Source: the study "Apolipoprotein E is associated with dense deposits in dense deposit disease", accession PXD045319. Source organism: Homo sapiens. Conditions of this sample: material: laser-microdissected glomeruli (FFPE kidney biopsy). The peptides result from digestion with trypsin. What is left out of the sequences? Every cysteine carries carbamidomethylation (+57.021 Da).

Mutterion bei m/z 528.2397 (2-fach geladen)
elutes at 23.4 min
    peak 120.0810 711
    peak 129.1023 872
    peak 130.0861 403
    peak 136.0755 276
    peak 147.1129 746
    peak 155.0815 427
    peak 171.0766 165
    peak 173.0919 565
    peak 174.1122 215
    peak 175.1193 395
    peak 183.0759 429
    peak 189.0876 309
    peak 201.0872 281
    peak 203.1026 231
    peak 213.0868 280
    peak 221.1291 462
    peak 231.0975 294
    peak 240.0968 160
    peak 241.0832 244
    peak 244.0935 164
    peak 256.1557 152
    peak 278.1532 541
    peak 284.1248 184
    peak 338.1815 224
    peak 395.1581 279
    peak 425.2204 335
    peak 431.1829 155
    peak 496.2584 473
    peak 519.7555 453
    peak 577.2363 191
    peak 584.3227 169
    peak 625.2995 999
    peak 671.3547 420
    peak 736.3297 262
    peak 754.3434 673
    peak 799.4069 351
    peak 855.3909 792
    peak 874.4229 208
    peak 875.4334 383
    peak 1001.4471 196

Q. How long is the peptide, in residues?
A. Its length is 9 residues.

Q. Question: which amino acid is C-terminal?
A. Lysine, i.e. K.

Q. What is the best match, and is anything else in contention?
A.
1. EATQ[Deamidated]EAFMK - firm

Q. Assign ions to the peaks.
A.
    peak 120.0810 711 [imm F]
    peak 129.1023 872 [y1-H2O]
    peak 130.0861 403 [y1-NH3]
    peak 136.0755 276 [?]
    peak 147.1129 746 [y1]
    peak 155.0815 427 [?]
    peak 171.0766 165 [?]
    peak 173.0919 565 [a2]
    peak 174.1122 215 [?]
    peak 175.1193 395 [?]
    peak 183.0759 429 [b2-H2O]
    peak 189.0876 309 [?]
    peak 201.0872 281 [b2]
    peak 203.1026 231 [int. TQ[Deamidated]-CO]
    peak 213.0868 280 [int. TQ[Deamidated]-H2O]
    peak 221.1291 462 [?]
    peak 231.0975 294 [int. TQ[Deamidated]]
    peak 240.0968 160 [?]
    peak 241.0832 244 [?]
    peak 244.0935 164 [?]
    peak 256.1557 152 [?]
    peak 278.1532 541 [y2]
    peak 284.1248 184 [b3-H2O]
    peak 338.1815 224 [?]
    peak 395.1581 279 [?]
    peak 425.2204 335 [y3]
    peak 431.1829 155 [?]
    peak 496.2584 473 [y4]
    peak 519.7555 453 [?]
    peak 577.2363 191 [?]
    peak 584.3227 169 [?]
    peak 625.2995 999 [y5]
    peak 671.3547 420 [?]
    peak 736.3297 262 [y6-H2O]
    peak 754.3434 673 [y6]
    peak 799.4069 351 [?]
    peak 855.3909 792 [y7]
    peak 874.4229 208 [?]
    peak 875.4334 383 [?]
    peak 1001.4471 196 [?]

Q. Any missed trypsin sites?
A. No missed sites.

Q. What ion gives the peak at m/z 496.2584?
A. The ion y4 accounts for m/z 496.2584: the last 4 residues (AFMK), charge 1+.

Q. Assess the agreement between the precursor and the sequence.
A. The expected m/z is 528.2393, making the error +0.7 ppm.